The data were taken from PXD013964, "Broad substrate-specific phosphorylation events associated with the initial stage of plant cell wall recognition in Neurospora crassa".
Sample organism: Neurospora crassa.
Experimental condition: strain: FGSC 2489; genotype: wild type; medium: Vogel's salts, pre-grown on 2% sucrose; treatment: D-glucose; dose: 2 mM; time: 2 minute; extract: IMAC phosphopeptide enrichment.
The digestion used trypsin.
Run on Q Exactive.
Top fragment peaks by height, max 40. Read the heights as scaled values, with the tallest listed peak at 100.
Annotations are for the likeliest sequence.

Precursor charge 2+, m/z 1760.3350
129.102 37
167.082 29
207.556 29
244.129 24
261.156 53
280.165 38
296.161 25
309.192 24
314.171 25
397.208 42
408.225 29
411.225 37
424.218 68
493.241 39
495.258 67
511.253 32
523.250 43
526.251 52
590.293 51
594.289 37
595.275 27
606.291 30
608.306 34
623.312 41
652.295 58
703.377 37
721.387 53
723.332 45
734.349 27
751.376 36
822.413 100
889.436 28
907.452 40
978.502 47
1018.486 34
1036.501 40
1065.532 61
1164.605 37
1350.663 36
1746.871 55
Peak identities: 261.156 (y2); 424.218 (y3); 495.258 (y4); 623.312 (y5); 751.376 (y6); 822.413 (y7); 978.502 (y9); 1065.532 (y10); 1164.605 (y11); 1350.663 (y13); 1746.871 (y17); 314.171 (b3); 129.102 (y1-H2O); 244.129 (y2-NH3); 606.291 (y5-NH3); 734.349 (y6-NH3); 296.161 (b3-H2O); 511.253 (b6-H3PO4); 608.306 (b7-H3PO4); 721.387 (b8-H3PO4); 907.452 (b10-H3PO4); 1036.501 (b11-H3PO4); 397.208 (int PLGE); 411.225 (int EPAI); 526.251 (int PLGEE)
Rank 1: EAIAGS(+79.97)PLGEEPAIESAAPEAVADVSGVAQQAYNK 98%
Mass error: +2.9 ppm
Protein match: G2/M phase checkpoint control protein Sum2 (NCU03366, Q7RX24)
Protein's organism: Neurospora crassa